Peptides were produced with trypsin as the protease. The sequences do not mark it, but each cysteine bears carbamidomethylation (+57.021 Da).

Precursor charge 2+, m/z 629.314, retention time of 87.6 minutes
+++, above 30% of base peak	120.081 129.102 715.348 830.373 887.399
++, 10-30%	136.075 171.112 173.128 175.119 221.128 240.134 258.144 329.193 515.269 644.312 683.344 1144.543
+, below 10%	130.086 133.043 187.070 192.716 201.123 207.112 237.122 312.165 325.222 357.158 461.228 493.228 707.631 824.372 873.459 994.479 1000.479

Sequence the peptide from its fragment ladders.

At charge 2+, a precursor m/z of 629.314 gives a neutral mass of 1256.613 Da.

From the C-terminus, the y series, with water plus one proton (19.018) as its origin:
y1 175.119: +156.101 = R
y3 329.193: +154.074 = perhaps G + P (order unknown)
y4 515.269: +186.076 = W
y5 644.312: +129.043 = E
y6 715.348: +71.036 = A
y7 830.373: +115.025 = possibly D
y8 887.399: +57.026 = G
y9 1000.479: +113.080 = L/I
y11 1144.543: +144.064 = perhaps G + S (order unknown)
What remains between the final y ion and the whole peptide (MH+)? 113.08 = L/I

b fragments, read from the N-terminus, starting with one proton (1.007):
b2 171.112: +170.105 = perhaps A + V, or G + L/I (order unknown)
b3 258.144: +87.032 = S

Joining the ladders at b 171.112 and y 1144.543: 57.03 = G

Combined: LGSLG[115.025 Da]AEW[154.074 Da]R. These steps give only the mass of each gap. L is written for L/I.

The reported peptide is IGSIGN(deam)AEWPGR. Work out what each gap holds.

Gap 115.025 -> N(deam) (115.027)
Gap 154.074 -> PG (154.074)
Calculated mass 1256.615 Da; observed 1256.613 Da.

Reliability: 99%
Fragment assignments: [(171.112, "b2"), (173.128, "internal SI-CO"), (175.119, "y1"), (187.070, "internal N(deam)A"), (201.123, "internal SI"), (240.134, "b3-H2O"), (258.144, "b3"), (312.165, "y3-NH3"), (329.193, "y3"), (515.269, "y4"), (644.312, "y5"), (715.348, "y6"), (830.373, "y7"), (887.399, "y8"), (1000.479, "y9"), (1144.543, "y11")]